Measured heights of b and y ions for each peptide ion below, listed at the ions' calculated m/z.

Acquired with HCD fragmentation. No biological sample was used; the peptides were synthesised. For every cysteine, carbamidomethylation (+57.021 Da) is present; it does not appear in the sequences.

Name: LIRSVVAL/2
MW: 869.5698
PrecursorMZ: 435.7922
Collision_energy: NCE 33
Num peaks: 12
132.10 74 y1+
203.14 48 y2+
227.18 1 b2+
285.19 2 b5++
379.25 1 y7++
383.28 6 b3+
470.31 9 b4+
569.38 70 b5+
644.41 10 y6+
668.45 100 b6+
739.48 61 b7+
757.49 4 y7+

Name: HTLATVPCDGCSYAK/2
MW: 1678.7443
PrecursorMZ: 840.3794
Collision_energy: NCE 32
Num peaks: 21
147.11 7 y1+
218.15 6 y2+
239.11 55 b2+
352.20 7 b3+
381.21 4 y3+
423.24 11 b4+
468.25 5 y4+
524.28 8 b5+
529.21 2 y9++
623.35 16 b6+
628.28 2 y5+
685.30 22 y6+
800.32 5 y7+
960.35 4 y8+
1057.41 100 y9+
1156.48 12 y10+
1257.52 12 y11+
1299.55 1 b12+
1328.56 12 y12+
1441.65 18 y13+
1542.69 6 y14+

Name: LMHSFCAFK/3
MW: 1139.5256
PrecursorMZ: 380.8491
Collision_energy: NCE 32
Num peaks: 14
147.11 100 y1+
245.13 3 b2+
263.13 2 y4++
294.18 74 y2+
365.22 44 y3+
382.19 24 b3+
448.71 57 y7++
469.22 13 b4+
514.23 11 y8++
525.25 41 y4+
616.29 7 b5+
672.32 18 y5+
759.35 73 y6+
896.41 14 y7+

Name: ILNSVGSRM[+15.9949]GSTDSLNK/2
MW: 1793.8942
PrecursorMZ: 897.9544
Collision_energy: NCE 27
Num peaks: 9
261.16 100 y2+
461.27 100 y4+
784.87 60 y15++
824.90 20 b16++
827.47 20 b8+
841.41 20 y16++
1268.59 40 y12+
1334.64 60 b13+
1534.75 60 b15+

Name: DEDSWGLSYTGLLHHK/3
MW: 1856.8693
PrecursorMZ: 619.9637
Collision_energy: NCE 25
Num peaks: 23
147.11 4 y1+
245.08 40 b2+
284.17 5 y2+
360.10 15 b3+
403.24 1 y7++
421.23 4 y3+
447.14 10 b4+
484.77 3 y8++
528.29 11 y9++
534.31 3 y4+
584.83 8 y10++
613.34 68 y11++
633.22 1 b5+
704.42 8 y6+
706.38 38 y12++
749.89 35 y13++
805.47 7 y7+
807.41 100 y14++
871.93 2 y15++
968.53 4 y8+
1055.56 10 y9+
1168.65 1 y10+
1225.67 2 y11+

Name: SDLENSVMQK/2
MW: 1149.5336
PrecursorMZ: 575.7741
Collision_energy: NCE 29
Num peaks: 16
147.11 22 y1+
203.07 39 b2+
275.17 22 y2+
316.15 26 b3+
406.21 46 y3+
445.19 9 b4+
474.74 12 y8++
505.28 16 y4+
559.24 1 b5+
592.31 30 y5+
646.27 1 b6+
706.36 100 y6+
745.34 2 b7+
835.40 86 y7+
948.48 40 y8+
1063.51 3 y9+

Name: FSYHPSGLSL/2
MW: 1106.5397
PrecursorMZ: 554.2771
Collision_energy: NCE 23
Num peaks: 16
110.07 2 imm H
132.10 40 y1+
219.13 93 y2+
235.11 9 b2+
332.22 1 y3+
445.21 8 b8++
488.73 33 b9++
535.23 19 b4+
573.32 16 y6+
710.38 2 y7+
719.31 3 b6+
776.34 8 b7+
873.45 14 y8+
889.42 100 b8+
960.48 9 y9+
976.45 52 b9+

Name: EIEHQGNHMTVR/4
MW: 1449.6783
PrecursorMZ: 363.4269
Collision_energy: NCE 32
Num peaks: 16
175.12 40 y1+
274.19 13 y2+
322.17 26 y5++
360.51 15 y9+++
375.24 100 y3+
379.19 5 y6++
393.17 3 b10+++
403.52 2 y10+++
407.70 13 y7++
471.73 5 y8++
506.28 86 y4+
540.26 3 y9++
643.33 9 y5+
757.38 5 y6+
814.40 9 y7+
942.46 4 y8+

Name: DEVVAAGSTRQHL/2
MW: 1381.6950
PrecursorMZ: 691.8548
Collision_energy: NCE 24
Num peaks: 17
245.08 56 b2+
269.16 22 y2+
344.15 100 b3+
443.21 44 b4+
470.75 22 y9++
514.25 33 b5+
520.29 56 y10++
569.82 33 y11++
585.29 22 b6+
626.31 78 b12++
634.34 22 y12++
741.40 22 y6+
798.42 78 y7+
869.46 67 y8+
940.50 78 y9+
1039.56 22 y10+
1114.55 11 b11+